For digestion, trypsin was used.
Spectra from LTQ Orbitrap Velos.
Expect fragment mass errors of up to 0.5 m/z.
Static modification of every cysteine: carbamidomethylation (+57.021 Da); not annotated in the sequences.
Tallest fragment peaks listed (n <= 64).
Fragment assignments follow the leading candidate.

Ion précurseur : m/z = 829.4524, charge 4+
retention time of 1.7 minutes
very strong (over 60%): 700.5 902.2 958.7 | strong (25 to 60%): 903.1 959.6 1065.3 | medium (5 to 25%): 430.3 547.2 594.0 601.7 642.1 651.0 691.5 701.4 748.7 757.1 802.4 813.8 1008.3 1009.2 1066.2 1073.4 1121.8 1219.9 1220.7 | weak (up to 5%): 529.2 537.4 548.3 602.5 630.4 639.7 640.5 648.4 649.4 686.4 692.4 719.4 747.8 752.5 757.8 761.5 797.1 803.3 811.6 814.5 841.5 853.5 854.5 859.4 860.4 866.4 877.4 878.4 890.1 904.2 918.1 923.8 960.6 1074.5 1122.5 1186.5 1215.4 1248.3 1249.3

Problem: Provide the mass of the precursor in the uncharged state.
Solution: Result 3313.780 Da; calc: (m/z − 1.00728) × 4.

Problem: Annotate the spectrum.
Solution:
529.2  y5
902.2  y17++
601.7  y17+++
958.7  y18++
1008.3  y19++
1065.3  y20++
1219.9  y23++
813.8  y23+++
1248.3  y24++
547.2  b6
1073.4  b12
1186.5  b13
700.5  b15++
757.1  y7 or b16++
548.3  b6 iso1
1074.5  b12 iso1

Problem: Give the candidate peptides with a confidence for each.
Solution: {"M(ox)GSAALTATGPVLNVLPLAVNLHATEDLPTLAK": "99%"}

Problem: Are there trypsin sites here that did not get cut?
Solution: Zero missed sites.